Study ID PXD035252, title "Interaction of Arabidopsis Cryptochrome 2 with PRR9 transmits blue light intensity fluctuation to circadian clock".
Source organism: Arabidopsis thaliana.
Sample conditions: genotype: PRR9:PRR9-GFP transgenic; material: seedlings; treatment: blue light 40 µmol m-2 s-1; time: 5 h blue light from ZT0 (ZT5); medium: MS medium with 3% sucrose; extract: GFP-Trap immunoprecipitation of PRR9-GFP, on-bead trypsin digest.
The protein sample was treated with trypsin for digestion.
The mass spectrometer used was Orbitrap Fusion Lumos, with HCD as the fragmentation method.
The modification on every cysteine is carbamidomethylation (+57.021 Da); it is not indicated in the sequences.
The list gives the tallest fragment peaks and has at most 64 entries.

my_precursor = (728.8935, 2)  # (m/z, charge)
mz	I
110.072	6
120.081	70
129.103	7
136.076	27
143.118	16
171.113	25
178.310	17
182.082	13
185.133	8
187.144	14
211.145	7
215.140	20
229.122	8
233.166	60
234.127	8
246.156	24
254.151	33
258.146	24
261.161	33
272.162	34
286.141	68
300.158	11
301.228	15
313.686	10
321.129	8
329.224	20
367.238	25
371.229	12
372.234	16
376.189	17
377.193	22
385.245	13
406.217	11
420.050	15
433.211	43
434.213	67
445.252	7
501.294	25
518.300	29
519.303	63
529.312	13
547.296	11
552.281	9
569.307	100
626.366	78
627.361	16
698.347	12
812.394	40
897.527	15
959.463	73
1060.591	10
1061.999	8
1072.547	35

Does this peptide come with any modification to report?
None.

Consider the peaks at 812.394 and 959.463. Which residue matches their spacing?
The gap comes to 147.069. The residue that fits is phenylalanine (F), residue mass 147.068.

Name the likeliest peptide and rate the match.
GITLLFNEPPEAR (0.99)

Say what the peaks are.
imm. F	120.081
a2	143.118
b2	171.113
y2	246.156
b3-H2O	254.151
b3	272.162
b4-H2O	367.238
b4	385.245
y5-NH3	552.281
y5	569.307
y6	698.347
y7	812.394
y8	959.463
y9	1072.547

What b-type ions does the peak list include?
b2, b3 and b4.

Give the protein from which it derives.
FHA domain-containing protein DDL (DDL, Q8W4D8), residues 178 to 190; it is shared, with other genes numbering 1.